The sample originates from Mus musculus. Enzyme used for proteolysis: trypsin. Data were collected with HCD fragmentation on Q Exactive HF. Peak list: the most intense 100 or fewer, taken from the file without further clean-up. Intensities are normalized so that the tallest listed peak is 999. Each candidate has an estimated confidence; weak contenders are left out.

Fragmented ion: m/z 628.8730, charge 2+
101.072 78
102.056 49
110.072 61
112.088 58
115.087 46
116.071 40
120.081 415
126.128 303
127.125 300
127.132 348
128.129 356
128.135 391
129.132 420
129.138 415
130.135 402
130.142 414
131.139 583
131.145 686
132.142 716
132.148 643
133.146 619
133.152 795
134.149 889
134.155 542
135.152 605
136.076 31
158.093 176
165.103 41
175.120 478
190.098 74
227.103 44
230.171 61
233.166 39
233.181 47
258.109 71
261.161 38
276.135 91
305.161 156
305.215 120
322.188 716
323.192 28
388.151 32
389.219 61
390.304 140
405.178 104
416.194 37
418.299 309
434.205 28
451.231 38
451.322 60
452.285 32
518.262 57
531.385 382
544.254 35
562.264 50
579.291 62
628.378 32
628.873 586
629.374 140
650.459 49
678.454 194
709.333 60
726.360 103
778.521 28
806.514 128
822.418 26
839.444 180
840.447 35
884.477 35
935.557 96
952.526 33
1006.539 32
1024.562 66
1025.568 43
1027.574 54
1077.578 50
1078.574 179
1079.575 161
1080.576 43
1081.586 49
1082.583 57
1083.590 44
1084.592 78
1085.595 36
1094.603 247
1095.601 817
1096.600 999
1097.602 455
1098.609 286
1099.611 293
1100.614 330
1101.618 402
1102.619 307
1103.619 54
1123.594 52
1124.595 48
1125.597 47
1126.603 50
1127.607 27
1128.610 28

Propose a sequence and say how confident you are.
[+304.2071]-ILFQEFR
Est. probability: 99%

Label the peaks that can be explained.
101.072 Q immonium, 102.056 E immonium, 112.088 R-NH3 immonium, 120.081 F immonium, 126.128 reporter ion, 127.125 reporter ion, 127.132 reporter ion, 128.129 reporter ion, 128.135 reporter ion, 129.132 reporter ion, 129.138 reporter ion, 130.135 reporter ion, 130.142 reporter ion, 131.139 reporter ion, 131.145 reporter ion, 132.142 reporter ion, 132.148 reporter ion, 133.146 reporter ion, 133.152 reporter ion, 134.149 reporter ion, 134.155 reporter ion, 135.152 reporter ion, 158.093 y1-NH3, 175.120 y1, 305.161 y2-NH3, 305.215 intact tag, 322.188 y2, 323.192 y2 M+1, 389.219 internal LFQ, 390.304 a1, 405.178 internal FQE, 418.299 b1, 434.205 y3-NH3, 451.231 y3, 518.262 internal LFQE, 531.385 b2, 562.264 y4-NH3, 579.291 y4, 628.873 precursor++, 629.374 precursor++ M+1, 650.459 a3, 678.454 b3, 709.333 y5-NH3, 726.360 y5, 778.521 a4, 806.514 b4, 822.418 y6-NH3, 839.444 y6, 840.447 y6 M+1, 935.557 b5

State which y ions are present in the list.
y1, y2, y3, y4, y5 and y6.